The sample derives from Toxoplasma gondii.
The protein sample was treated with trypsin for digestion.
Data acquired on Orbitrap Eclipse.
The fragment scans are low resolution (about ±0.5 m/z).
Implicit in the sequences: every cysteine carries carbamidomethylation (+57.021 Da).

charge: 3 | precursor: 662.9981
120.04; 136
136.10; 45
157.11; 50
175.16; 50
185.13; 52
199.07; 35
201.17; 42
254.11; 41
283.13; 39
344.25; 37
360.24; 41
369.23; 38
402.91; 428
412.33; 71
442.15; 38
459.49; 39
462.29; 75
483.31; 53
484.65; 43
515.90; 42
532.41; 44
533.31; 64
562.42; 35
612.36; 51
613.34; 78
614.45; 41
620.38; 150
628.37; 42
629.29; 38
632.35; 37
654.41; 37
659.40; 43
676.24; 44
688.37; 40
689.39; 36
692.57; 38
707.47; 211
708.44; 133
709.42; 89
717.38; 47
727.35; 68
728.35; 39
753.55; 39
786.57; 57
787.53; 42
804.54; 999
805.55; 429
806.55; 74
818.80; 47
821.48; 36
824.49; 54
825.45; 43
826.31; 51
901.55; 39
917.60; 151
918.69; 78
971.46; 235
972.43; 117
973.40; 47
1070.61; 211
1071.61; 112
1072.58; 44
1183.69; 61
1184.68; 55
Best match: GGPAEAEDPFVLPSSAVSTR
Posterior probability: 0.99
Modified residues: none; Chemical formula: C86H135N23O31; Calculated mass: 1985.9694 Da; Mass error: +1.5 ppm; Matched intensity: 69%; Cleavages seen: 14 of 19; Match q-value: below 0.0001; Source protein: Zinc finger protein (TGME49_201220, A0A125YV87); Protein positions: 116-135; Species: Toxoplasma gondii; Residues the ladder does not order: G1-A4, V17-T19
Peak identities: 120.04 = immonium F, 175.16 = y(1)+, 283.13 = b(4)+, 402.91 = y(8)++, 412.33 = b(5)+, 462.29 = y(4)+, 483.31 = b(6)+, 533.31 = y(5)+, 612.36 = b(7)+, 620.38 = y(6)+, 688.37 = y(13)++, 707.47 = y(7)+, 727.35 = b(8)+, 728.35 = b(8)+ M+1, 786.57 = y(8)-H2O+, 804.54 = y(8)+, 805.55 = y(8)+ M+1, 824.49 = b(9)+, 917.60 = y(9)+, 918.69 = y(9)+ M+1, 971.46 = b(10)+, 972.43 = b(10)+ M+1, 1070.61 = b(11)+, 1071.61 = b(11)+ M+1, 1183.69 = b(12)+, 1184.68 = b(12)+ M+1